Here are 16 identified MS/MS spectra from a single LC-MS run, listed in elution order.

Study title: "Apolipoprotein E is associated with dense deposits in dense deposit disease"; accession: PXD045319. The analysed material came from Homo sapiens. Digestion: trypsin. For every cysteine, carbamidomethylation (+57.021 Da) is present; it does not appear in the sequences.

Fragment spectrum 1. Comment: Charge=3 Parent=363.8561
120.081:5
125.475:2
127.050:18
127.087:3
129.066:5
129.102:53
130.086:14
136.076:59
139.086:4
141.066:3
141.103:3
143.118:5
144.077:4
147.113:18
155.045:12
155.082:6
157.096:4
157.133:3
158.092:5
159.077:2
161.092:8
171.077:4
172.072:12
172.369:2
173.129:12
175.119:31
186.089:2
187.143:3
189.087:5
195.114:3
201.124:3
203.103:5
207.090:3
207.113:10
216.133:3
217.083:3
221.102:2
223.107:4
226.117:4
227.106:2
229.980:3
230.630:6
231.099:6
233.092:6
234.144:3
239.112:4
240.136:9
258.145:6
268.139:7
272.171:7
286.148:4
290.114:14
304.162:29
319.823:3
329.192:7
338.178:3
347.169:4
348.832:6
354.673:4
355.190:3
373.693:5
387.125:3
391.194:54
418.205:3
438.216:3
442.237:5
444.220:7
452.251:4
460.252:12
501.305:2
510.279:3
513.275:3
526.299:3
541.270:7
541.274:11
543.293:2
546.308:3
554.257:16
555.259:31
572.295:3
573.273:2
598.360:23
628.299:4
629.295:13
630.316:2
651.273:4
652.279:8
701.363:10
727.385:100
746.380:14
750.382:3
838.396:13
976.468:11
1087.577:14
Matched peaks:
y1: 175.12
y2: 304.16
y3: 418.21
y4: 546.31
y5++: 338.18
y6: 746.38
y6++: 373.69
y7++: 438.22
y8: 976.47
y1-NH3: 158.09
y2-H2O: 286.15
a2: 187.14
Matches:
- ITEAEKNER, highly likely, 90%
Elemental formula: C44H76N14O18
Theoretical neutral mass: 1088.5462 Da
Backbone bonds with an ion: 8 of 8
Protein: Ezrin (EZR, P15311)

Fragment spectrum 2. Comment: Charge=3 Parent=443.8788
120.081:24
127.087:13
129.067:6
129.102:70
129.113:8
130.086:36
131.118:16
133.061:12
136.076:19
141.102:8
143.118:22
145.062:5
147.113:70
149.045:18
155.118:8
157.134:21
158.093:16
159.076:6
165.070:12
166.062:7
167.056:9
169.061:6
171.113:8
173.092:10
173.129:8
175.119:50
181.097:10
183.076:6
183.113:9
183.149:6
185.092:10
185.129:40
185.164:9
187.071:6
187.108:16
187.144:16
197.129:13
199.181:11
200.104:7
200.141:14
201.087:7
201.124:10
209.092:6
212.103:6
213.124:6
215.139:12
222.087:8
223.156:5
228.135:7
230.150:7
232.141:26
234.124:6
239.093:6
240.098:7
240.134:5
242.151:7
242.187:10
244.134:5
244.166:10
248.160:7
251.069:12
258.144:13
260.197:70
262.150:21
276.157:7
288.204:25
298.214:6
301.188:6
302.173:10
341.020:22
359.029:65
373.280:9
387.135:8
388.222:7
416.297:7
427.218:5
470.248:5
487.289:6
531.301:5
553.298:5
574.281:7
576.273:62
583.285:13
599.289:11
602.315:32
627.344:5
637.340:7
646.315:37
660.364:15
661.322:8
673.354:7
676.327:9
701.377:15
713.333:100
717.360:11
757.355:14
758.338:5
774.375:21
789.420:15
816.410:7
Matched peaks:
y1: 175.12
y2: 262.15
y5: 576.27
y6: 713.33
y8++: 470.25
y1-NH3: 158.09
y10-NH3++: 583.29
b2-CH4SO: 212.10
b5-CH4SO: 553.30
b5-H2O: 599.29
imm. R: 129.11
Matches:
- M(ox)QDLIHGQESR, highly likely, 95%
Elemental formula: C53H88N18O20S
Theoretical neutral mass: 1328.6143 Da
Backbone bonds with an ion: 5 of 10
Protein: Nuclear receptor-interacting protein 2 (NRIP2, Q9BQI9)
Further peaks fit a co-eluting peptide: ADVDVSGPK/2 at m/z 444.23, with y1 147.11, b2 187.07, y2 244.17, y3 301.19, y5 487.29, y6 602.32, y8 816.41

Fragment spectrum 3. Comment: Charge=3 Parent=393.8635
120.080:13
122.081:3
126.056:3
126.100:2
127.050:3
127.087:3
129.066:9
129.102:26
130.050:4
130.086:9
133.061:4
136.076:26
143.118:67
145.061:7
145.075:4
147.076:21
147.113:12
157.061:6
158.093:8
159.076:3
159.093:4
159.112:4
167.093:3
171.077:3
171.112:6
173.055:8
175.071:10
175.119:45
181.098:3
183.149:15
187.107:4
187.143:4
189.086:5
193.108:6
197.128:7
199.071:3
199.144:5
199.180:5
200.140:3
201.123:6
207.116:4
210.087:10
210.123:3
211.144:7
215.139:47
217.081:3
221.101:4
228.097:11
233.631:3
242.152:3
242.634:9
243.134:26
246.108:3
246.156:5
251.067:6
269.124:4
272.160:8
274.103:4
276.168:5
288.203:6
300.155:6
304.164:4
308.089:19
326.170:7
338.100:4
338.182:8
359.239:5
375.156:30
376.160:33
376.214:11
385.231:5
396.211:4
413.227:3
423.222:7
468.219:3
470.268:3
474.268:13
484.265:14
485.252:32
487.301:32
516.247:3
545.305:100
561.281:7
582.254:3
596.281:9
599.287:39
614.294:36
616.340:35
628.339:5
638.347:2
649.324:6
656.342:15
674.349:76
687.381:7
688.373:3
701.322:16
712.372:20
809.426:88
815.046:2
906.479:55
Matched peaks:
y1: 175.12
y2: 276.17
y3: 413.23
y3++: 207.12
y4: 484.27
y4++: 242.63
y5: 599.29
y6: 712.37
y7: 809.43
y8: 906.48
b2: 173.06
b3: 274.10
y1-NH3: 158.09
y4-H2O++: 233.63
y7-H2O++: 396.21
a2: 145.06
a3: 246.11
int IDA: 300.16
int PID: 326.17
int PPID: 423.22
Matches:
- DGTPPIDAHTR, almost certain, 99%
Elemental formula: C49H78N16O18
Theoretical neutral mass: 1178.5680 Da
Backbone bonds with an ion: 9 of 10
Protein: Transforming growth factor-beta-induced protein ig-h3 (TGFBI, Q15582)

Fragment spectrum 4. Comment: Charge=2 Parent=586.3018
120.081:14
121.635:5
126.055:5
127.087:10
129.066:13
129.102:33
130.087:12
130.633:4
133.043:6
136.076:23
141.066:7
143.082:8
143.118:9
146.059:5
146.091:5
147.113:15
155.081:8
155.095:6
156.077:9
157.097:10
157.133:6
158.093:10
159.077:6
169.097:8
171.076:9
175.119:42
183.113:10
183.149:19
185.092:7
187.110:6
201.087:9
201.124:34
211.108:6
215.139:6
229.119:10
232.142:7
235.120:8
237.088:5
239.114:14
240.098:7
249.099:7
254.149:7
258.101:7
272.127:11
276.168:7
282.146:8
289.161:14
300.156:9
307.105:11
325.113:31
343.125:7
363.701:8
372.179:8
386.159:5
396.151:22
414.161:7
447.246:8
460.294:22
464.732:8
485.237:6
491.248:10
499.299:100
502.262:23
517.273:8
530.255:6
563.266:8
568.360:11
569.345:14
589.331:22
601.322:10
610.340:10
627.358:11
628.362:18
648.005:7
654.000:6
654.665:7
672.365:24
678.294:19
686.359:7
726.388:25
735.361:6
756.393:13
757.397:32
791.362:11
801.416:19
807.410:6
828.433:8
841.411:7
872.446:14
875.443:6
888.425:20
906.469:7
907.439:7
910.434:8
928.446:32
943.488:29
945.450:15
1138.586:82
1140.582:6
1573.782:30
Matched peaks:
y1: 175.12
y2: 276.17
y4: 502.26
y5: 601.32
y6: 672.37
y7: 801.42
y8: 872.45
y9: 943.49
b2: 229.12
b3: 300.16
y1-NH3: 158.09
y4-NH3: 485.24
b2-H2O: 211.11
b3-H2O: 282.15
a2: 201.12
Matches:
- EVAAEAVPETR, almost certain, 99%
Elemental formula: C49H82N14O19
Theoretical neutral mass: 1170.5881 Da
Backbone bonds with an ion: 8 of 10
Protein: KN motif and ankyrin repeat domain-containing protein 3 (KANK3, Q6NY19)

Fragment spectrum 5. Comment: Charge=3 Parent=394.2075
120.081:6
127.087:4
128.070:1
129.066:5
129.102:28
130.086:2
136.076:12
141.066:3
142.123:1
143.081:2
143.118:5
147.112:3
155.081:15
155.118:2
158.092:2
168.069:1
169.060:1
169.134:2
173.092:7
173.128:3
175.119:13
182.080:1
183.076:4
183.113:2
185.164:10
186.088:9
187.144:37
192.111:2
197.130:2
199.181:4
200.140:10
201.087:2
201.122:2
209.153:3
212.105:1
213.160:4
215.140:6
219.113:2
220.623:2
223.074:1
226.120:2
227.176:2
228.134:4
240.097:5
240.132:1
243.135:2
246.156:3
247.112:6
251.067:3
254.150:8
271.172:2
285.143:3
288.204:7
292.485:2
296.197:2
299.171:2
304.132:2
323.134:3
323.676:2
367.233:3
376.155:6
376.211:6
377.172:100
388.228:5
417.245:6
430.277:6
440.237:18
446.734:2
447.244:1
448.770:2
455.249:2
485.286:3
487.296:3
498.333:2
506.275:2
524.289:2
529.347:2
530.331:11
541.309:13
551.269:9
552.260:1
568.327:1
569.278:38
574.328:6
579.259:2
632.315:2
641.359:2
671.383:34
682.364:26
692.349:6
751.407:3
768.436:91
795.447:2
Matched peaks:
y1: 175.12
y2: 246.16
y3++: 192.11
y4: 440.24
y4++: 220.62
y5: 569.28
y5++: 285.14
y6: 682.36
y7: 795.45
y8++: 455.25
b2: 201.09
y1-NH3: 158.09
y5-H2O: 551.27
y8-NH3++: 446.73
b2-H2O: 183.08
a2: 173.09
Matches:
- EAANLLEGHAR, almost certain, 99%
Elemental formula: C49H81N17O17
Theoretical neutral mass: 1179.5996 Da
Backbone bonds with an ion: 9 of 10
Protein: Golgi integral membrane protein 4 (GOLIM4, O00461)

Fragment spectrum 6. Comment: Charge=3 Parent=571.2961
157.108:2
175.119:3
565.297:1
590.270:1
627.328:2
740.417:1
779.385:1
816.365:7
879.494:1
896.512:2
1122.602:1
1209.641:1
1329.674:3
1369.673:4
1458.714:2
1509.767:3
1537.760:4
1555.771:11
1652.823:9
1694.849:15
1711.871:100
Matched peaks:
y1: 175.12
y5: 590.27
y7: 816.37
y11: 1329.67
y12: 1458.71
y13: 1555.77
b5: 627.33
b6: 740.42
b7: 896.51
b9: 1122.60
b10: 1209.64
b11: 1369.67
b13: 1537.76
y1-H2O: 157.11
b7-NH3: 879.49
a13: 1509.77
p-H2O+++: 565.30
p: 1711.87
Matches:
- RPEMLLRPESCPAR, almost certain, 99%
Elemental formula: C71H122N24O21S2
Theoretical neutral mass: 1710.8658 Da
Backbone bonds with an ion: 10 of 13
Protein: Agrin (AGRN, O00468)

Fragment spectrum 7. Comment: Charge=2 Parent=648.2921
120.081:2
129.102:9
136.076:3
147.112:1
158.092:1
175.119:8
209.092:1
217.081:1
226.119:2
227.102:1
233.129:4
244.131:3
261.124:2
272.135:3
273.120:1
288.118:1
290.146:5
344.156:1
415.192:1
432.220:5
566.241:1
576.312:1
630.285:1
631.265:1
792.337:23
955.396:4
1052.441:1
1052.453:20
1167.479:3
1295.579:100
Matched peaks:
y1: 175.12
y4: 566.24
y6: 792.34
y7: 955.40
y8: 1052.45
y9: 1167.48
b2: 244.13
y1-NH3: 158.09
b2-H2O: 226.12
b2-NH3: 227.10
p: 1295.58
imm. Y: 136.08
Matches:
- KDPYPEEMMR, almost certain, 99%
Elemental formula: C55H86N14O18S2
Theoretical neutral mass: 1294.5686 Da
Backbone bonds with an ion: 6 of 9
Protein: Tight junction protein 1 (TJP1, Q07157)

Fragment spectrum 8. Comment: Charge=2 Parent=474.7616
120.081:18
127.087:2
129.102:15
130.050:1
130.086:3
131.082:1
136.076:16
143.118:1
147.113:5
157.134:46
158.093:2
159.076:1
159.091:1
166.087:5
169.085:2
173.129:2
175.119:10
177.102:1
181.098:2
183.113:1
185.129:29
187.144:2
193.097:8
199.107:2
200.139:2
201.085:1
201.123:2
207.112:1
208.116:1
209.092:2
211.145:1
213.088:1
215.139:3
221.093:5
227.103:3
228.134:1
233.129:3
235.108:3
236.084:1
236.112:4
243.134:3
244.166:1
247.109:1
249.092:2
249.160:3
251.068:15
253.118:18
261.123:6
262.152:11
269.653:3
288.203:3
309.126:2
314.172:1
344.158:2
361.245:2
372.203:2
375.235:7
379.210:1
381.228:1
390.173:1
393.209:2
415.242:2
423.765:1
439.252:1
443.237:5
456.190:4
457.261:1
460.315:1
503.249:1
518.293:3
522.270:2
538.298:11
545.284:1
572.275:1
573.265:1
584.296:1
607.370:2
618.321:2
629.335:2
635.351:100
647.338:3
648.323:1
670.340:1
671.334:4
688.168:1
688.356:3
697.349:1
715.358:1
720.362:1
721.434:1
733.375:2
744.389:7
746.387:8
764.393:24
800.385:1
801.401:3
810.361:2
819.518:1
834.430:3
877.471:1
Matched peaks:
y1: 175.12
y2: 262.15
y3: 375.24
y4: 538.30
y4++: 269.65
y5: 635.35
y6: 764.39
y7: 877.47
b2: 185.13
b3: 314.17
y1-NH3: 158.09
y5-NH3: 618.32
y6-H2O: 746.39
b4-H2O: 393.21
a2: 157.13
int IS-CO: 173.13
int IS-H2O: 183.11
int EP-CO: 199.11
int IS: 201.12
int EP-H2O: 209.09
int LE-CO: 215.14
int EP: 227.10
int PY-CO: 233.13
int LE: 243.13
int PY: 261.12
int LEPY: 503.25
imm. Y: 136.08
Matches:
- ALEPYISR, almost certain, 99%
Elemental formula: C43H69N11O13
Theoretical neutral mass: 947.5076 Da
Backbone bonds with an ion: 7 of 7
Protein: Collagen alpha-3(IV) chain (COL4A3, Q01955)

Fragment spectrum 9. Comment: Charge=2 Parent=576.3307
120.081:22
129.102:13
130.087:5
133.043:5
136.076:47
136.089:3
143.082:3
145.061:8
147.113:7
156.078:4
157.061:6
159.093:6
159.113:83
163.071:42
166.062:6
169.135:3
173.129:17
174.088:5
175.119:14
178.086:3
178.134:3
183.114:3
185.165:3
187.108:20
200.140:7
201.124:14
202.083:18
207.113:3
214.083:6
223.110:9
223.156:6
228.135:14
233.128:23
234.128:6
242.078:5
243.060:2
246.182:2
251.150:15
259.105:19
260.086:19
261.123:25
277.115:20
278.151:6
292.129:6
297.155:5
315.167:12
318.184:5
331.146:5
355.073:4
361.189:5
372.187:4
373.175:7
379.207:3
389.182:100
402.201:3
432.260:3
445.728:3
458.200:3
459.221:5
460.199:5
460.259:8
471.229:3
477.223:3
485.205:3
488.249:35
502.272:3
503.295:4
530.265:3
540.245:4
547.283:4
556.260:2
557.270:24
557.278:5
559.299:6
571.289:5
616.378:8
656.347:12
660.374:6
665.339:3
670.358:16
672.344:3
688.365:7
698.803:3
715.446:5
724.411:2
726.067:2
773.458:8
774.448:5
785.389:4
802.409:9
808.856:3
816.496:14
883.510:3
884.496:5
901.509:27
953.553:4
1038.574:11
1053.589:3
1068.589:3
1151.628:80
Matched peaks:
y1: 175.12
y4: 432.26
y5: 547.28
y6: 660.37
y7: 773.46
y8: 901.51
y9: 1038.57
b2: 251.15
b3: 379.21
y5-NH3: 530.27
y8-H2O: 883.51
y8-NH3: 884.50
a2: 223.16
Matches:
- LHQLLDLSGR, highly likely, 90%
Elemental formula: C50H86N16O15
Theoretical neutral mass: 1150.6459 Da
Backbone bonds with an ion: 7 of 9
Protein: Heat shock 70 kDa protein 12B (HSPA12B, Q96MM6)

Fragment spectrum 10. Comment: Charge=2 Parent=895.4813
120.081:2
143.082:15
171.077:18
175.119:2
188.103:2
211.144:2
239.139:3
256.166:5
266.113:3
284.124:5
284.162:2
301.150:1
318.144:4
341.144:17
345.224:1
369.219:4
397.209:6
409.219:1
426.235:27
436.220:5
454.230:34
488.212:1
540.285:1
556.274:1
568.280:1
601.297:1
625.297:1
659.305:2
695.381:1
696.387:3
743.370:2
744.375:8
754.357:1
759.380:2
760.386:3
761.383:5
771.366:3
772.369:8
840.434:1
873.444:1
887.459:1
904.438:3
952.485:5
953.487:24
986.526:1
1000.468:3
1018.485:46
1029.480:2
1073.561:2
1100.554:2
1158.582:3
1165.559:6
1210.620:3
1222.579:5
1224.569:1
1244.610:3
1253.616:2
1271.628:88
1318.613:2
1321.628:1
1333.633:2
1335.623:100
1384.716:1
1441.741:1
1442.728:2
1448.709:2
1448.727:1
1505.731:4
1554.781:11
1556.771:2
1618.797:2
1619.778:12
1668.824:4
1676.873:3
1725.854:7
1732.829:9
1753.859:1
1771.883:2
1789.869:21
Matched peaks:
y1: 175.12
y8: 873.44
y9: 986.53
y10: 1073.56
y11: 1210.62
y16: 1676.87
b2: 211.14
Matches:
- LPAGLQHSLAVEAEAQR, highly likely, 90%
Elemental formula: C77H128N24O25
Theoretical neutral mass: 1788.9482 Da
Backbone bonds with an ion: 7 of 16
Protein: Podocin (NPHS2, Q9NP85)

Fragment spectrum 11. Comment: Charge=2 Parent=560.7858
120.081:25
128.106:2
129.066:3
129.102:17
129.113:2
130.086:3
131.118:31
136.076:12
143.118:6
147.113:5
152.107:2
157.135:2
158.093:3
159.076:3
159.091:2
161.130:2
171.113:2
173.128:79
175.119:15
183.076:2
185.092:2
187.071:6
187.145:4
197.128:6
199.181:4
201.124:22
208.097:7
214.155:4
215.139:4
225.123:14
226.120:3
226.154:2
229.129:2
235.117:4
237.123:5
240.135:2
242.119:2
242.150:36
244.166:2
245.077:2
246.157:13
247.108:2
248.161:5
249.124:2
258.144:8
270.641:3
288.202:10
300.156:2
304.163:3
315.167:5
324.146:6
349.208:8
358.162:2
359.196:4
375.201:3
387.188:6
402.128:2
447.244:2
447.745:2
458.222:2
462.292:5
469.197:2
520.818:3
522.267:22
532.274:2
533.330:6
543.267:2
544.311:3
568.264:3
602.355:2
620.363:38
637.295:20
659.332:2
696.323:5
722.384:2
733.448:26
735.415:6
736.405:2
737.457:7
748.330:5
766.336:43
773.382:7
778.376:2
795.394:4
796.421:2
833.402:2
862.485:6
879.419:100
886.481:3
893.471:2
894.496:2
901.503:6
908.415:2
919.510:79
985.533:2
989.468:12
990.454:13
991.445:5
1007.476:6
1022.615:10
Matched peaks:
y1: 175.12
y2: 246.16
y3: 375.20
y4: 522.27
y5: 637.30
y6: 766.34
y7: 879.42
y8: 1007.48
b2: 242.15
y1-NH3: 158.09
y2-NH3: 229.13
y6-H2O: 748.33
y8-H2O: 989.47
y8-NH3: 990.45
b2-NH3: 225.12
a2: 214.16
int IED: 358.16
imm. F: 120.08
imm. R: 129.11
Matches:
- LQIEDFEAR, almost certain, 99%
Elemental formula: C49H77N13O17
Theoretical neutral mass: 1119.5560 Da
Backbone bonds with an ion: 8 of 8
Protein: NADH dehydrogenase [ubiquinone] 1 alpha subcomplex subunit 13 (NDUFA13, Q9P0J0)

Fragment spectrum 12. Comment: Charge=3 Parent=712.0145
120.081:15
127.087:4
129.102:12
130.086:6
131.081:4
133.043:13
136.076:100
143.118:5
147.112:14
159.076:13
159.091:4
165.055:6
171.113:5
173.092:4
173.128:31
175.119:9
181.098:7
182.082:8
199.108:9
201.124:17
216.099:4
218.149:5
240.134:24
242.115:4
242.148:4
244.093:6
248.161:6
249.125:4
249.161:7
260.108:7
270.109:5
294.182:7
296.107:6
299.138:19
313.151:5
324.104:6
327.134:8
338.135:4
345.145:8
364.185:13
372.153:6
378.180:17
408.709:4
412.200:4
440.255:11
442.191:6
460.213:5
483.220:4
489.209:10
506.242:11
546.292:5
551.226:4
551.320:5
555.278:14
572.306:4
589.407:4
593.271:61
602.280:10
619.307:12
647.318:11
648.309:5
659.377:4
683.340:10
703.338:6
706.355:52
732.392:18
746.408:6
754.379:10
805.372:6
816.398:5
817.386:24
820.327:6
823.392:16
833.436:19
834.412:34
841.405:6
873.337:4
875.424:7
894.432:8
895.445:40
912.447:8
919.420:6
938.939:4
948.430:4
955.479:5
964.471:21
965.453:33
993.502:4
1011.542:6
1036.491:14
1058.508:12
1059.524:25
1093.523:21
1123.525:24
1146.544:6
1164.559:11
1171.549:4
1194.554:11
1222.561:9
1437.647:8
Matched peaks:
y1: 147.11
y2: 218.15
y3: 378.18
y4: 506.24
y5: 593.27
y6: 706.36
y7: 834.41
y8: 965.45
y9: 1036.49
y10: 1123.53
y11: 1194.55
y13: 1437.65
y17++: 938.94
b2: 159.08
y1-H2O: 129.10
y1-NH3: 130.09
y2-NH3: 201.12
y4-NH3: 489.21
y7-H2O: 816.40
y7-NH3: 817.39
y7-H2O++: 408.71
y8-NH3: 948.43
b3-H2O: 240.13
b6-H2O: 551.32
b10-H2O: 993.50
a2: 131.08
int QDQ: 372.15
int PTIQD: 555.28
int PTIQDQ: 683.34
imm. C(cam): 133.04
Matches:
- ASVPTIQDQASAMQLSQCAK, almost certain, 99%
Elemental formula: C87H148N26O32S2
Theoretical neutral mass: 2133.0194 Da
Backbone bonds with an ion: 14 of 19
Protein: Talin-1 (TLN1, Q9Y490)
Further peaks fit a co-eluting peptide: TGTAEMSSILEER/2 at m/z 712.34, with y1 175.12, y4 546.29, y6 746.41, y7 833.44, y8 964.47, y9 1093.52, y10 1164.56

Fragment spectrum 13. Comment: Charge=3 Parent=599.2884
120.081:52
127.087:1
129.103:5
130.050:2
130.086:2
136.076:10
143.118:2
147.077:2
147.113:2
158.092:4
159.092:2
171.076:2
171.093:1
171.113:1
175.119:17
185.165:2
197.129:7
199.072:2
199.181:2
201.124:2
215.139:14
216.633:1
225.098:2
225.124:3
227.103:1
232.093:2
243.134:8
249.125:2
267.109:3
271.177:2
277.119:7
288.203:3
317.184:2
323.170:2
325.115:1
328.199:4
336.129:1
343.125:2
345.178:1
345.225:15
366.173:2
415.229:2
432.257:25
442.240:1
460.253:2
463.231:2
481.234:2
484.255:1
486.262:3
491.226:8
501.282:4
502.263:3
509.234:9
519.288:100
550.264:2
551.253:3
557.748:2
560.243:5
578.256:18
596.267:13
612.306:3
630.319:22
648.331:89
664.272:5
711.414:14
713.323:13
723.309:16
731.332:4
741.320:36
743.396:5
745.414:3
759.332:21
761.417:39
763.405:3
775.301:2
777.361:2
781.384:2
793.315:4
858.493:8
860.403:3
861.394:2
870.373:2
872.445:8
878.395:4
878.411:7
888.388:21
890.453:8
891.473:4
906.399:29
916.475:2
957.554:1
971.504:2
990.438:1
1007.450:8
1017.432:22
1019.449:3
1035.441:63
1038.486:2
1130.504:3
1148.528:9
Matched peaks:
y1: 175.12
y2: 288.20
y3: 345.23
y4: 432.26
y4++: 216.63
y5: 519.29
y6: 648.33
y7: 761.42
y8: 890.45
y13++: 777.36
b2: 243.13
b4: 509.23
b5: 596.27
b6: 759.33
b7: 906.40
b8: 1035.44
b9: 1148.53
y1-NH3: 158.09
y2-NH3: 271.18
y3-NH3: 328.20
y4-NH3: 415.23
y5-H2O: 501.28
y5-NH3: 502.26
y6-H2O: 630.32
y8-H2O: 872.45
b2-H2O: 225.12
b4-H2O: 491.23
b5-H2O: 578.26
b6-H2O: 741.32
b7-H2O: 888.39
b8-H2O: 1017.43
a2: 215.14
a6: 731.33
a8: 1007.45
int GL-CO: 143.12
int GL: 171.11
int HS: 225.10
int SSG: 232.09
int FE-CO: 249.13
int EH: 267.11
int FE: 277.12
int SSGL: 345.18
imm. F: 120.08
imm. Y: 136.08
Matches:
- ELEHSYFELESSGLR, almost certain, 99%
Elemental formula: C79H118N20O28
Theoretical neutral mass: 1794.8424 Da
Backbone bonds with an ion: 12 of 14
Protein: Protein kinase C-binding protein NELL1 (NELL1, Q92832)

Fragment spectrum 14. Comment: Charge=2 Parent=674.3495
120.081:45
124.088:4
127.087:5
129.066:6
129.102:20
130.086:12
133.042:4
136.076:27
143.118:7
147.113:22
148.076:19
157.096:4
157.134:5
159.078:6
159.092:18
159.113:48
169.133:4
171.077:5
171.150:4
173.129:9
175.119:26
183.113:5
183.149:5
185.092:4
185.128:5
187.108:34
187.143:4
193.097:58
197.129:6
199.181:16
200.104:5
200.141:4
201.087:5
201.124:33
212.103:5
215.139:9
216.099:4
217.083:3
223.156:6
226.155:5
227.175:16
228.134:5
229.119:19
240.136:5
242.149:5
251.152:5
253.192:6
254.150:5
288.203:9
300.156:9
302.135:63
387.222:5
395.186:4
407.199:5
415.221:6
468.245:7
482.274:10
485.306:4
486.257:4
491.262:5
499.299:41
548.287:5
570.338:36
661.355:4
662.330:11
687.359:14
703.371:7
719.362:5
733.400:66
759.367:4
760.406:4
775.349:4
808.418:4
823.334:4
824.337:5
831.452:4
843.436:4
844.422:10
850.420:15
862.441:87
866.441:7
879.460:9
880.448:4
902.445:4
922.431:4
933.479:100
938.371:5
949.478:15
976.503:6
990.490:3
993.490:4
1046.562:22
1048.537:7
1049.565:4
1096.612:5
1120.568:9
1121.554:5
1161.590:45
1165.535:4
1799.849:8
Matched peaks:
y1: 175.12
y2: 288.20
y4: 499.30
y5: 570.34
y6: 733.40
y7: 862.44
y8: 933.48
y9: 1046.56
y10: 1161.59
b2: 187.11
b3: 302.14
b4: 415.22
b5: 486.26
y4-NH3: 482.27
b5-H2O: 468.25
a2: 159.11
a4: 387.22
int LA-CO: 157.13
int LA: 185.13
int NL-CO: 200.14
int AE: 201.09
int DL-CO: 201.12
int PN: 212.10
int NL: 228.13
int DL: 229.12
int DLA: 300.16
imm. Y: 136.08
Matches:
- SVDLAEYAPNLR, almost certain, 99%
Elemental formula: C59H94N16O20
Theoretical neutral mass: 1346.6830 Da
Backbone bonds with an ion: 9 of 11

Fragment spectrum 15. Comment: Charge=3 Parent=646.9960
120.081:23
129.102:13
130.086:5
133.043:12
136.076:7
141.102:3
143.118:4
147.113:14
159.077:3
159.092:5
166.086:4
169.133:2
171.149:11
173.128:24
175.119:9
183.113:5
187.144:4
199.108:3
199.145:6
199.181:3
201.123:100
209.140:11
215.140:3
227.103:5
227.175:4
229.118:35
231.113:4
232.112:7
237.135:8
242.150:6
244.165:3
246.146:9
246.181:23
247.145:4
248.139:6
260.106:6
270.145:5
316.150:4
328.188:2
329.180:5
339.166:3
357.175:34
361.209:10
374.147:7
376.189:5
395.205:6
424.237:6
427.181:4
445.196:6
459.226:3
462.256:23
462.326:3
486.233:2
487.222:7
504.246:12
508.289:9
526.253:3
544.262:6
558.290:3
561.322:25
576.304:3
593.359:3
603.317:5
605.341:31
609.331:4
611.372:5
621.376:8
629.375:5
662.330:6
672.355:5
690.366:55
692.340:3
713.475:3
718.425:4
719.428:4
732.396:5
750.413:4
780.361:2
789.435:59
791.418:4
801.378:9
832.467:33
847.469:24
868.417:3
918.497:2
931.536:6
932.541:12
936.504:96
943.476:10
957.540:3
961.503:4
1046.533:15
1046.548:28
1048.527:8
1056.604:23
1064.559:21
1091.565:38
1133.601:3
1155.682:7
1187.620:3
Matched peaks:
y1: 175.12
y3: 395.21
y4: 508.29
y5: 621.38
y6: 750.41
y7: 847.47
y7++: 424.24
y8: 961.50
y10: 1133.60
b2: 199.15
y6-H2O: 732.40
y10-H2O++: 558.29
y11-NH3: 1187.62
a2: 171.15
imm. F: 120.08
imm. C(cam): 133.04
imm. Y: 136.08
Matches:
- VVFTCQATANPEILGYR, highly likely, 90%
Elemental formula: C86H135N23O26S
Theoretical neutral mass: 1937.9669 Da
Backbone bonds with an ion: 9 of 16
Protein: Kin of IRRE-like protein 1 (KIRREL1, Q96J84)
Further peaks fit a co-eluting peptide: DLQFVEVTDVK/2 at m/z 646.84, with y1 147.11, b2 229.12, y2 246.18, b3 357.18, y3 361.21, y4 462.26, b4 504.25, y5 561.32, b5 603.32, y6 690.37, y7 789.44, y8 936.50, y9 1064.56

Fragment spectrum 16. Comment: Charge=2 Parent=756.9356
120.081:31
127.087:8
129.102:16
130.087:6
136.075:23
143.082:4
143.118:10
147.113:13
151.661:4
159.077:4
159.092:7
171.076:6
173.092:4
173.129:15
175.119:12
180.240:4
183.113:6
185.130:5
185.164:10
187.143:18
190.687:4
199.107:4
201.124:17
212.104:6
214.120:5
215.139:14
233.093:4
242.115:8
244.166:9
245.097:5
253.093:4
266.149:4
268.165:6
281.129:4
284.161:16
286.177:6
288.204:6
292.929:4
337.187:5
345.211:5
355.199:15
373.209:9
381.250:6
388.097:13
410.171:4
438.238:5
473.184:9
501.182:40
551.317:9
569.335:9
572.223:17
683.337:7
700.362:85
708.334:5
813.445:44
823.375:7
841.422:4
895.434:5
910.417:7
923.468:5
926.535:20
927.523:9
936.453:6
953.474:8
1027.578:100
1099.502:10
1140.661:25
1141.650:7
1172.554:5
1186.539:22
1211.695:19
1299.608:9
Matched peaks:
y1: 175.12
y6: 700.36
y7: 813.45
y8: 926.54
y9: 1027.58
y10: 1140.66
y11: 1211.70
b2: 201.12
b4: 373.21
y6-NH3: 683.34
b2-H2O: 183.11
b3-H2O: 284.16
b4-H2O: 355.20
b6-H2O: 569.34
a2: 173.13
a4: 345.21
int TA: 173.09
int AI: 185.13
int IT-CO: 187.14
int IT: 215.14
int TAI-H2O: 268.17
int TAI: 286.18
Matches:
- LSTAITLLPLEEGR, almost certain, 99%
Elemental formula: C67H117N17O22
Theoretical neutral mass: 1511.8559 Da
Backbone bonds with an ion: 8 of 13
Protein: Pleckstrin homology-like domain family B member 1 (PHLDB1, Q86UU1)